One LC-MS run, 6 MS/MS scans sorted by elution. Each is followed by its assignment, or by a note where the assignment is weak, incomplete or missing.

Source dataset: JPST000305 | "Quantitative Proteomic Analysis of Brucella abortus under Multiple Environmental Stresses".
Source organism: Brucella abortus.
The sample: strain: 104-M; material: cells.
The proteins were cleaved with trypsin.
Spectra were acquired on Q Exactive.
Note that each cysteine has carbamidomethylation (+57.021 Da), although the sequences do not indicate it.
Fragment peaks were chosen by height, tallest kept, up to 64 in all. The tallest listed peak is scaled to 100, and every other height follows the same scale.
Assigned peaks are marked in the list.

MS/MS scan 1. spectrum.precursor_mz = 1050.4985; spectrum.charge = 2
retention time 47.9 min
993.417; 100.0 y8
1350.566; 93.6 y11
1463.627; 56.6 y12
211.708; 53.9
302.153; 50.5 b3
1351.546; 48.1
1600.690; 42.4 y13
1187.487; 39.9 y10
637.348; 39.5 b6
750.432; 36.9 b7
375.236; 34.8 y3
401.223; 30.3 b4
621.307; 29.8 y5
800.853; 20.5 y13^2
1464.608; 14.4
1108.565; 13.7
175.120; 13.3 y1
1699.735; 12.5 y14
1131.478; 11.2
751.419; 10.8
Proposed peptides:
  AVMVVHLYGHPCDMDSIR	high, 99%
PTMs: only the fixed ones
Chemical formula: C90H142N26O26S3
Explained intensity: 80%
Species: Brucella abortus

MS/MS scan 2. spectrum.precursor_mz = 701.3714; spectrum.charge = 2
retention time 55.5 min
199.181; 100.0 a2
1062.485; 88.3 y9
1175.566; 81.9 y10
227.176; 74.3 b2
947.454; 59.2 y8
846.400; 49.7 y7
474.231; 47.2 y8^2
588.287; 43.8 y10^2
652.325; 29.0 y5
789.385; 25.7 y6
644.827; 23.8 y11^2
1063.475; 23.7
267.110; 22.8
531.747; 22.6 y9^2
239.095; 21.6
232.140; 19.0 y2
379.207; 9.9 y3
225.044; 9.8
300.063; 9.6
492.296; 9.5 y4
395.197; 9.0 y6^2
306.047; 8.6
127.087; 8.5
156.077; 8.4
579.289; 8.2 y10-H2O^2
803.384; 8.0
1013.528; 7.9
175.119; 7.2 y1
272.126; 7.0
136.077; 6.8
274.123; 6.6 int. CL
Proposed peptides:
  LLLDTGHCLFGR	high, 99%
PTMs: only the fixed ones
Chemical formula: C62H100N18O17S
Explained intensity: 83%
Species: Brucella abortus

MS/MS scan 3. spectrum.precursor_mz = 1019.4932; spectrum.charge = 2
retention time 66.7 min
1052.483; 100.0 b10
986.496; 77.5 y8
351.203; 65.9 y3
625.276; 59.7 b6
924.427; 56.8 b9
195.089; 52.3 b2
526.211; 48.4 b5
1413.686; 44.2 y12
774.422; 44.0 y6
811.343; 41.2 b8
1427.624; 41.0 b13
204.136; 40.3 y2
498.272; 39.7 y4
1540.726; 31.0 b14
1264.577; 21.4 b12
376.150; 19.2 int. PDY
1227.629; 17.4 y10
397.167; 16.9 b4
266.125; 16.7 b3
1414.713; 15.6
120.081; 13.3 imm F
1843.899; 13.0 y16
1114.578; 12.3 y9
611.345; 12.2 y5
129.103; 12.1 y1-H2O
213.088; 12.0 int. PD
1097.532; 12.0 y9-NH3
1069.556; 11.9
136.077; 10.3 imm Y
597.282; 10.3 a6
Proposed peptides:
  HGAMEVGELQPDYLFFGK	high, 99%
PTMs: none
Chemical formula: C94H136N22O27S
Explained intensity: 97%
Species: Brucella abortus

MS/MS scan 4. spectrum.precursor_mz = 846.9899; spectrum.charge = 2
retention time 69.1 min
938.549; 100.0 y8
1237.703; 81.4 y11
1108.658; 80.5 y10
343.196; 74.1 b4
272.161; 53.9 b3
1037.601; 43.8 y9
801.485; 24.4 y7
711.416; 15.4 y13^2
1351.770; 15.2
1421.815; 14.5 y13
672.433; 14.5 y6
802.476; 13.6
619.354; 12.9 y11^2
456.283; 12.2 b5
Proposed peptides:
  SAIAIEAVHETLAVLR	high, 99%
PTMs: none
Chemical formula: C75H129N21O23
Explained intensity: 95%
Species: Brucella abortus

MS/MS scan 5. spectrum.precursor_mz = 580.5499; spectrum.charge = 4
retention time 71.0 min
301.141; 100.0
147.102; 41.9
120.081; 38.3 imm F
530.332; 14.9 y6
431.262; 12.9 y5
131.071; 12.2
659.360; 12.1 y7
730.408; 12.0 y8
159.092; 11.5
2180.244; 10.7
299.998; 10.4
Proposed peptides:
  IALGEGIEKEESDFAAEVAAAAK	low, 60%

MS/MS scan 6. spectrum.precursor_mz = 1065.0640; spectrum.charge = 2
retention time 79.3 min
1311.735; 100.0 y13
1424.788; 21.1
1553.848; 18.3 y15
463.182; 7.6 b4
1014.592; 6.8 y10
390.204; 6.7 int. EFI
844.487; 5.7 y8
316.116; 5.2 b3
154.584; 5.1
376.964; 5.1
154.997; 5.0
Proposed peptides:
  GEEFIELPAEAVSVGELIAR	fairly high, 90%
PTMs: none
Chemical formula: C95H153N23O32
Explained intensity: 80%
Species: Brucella abortus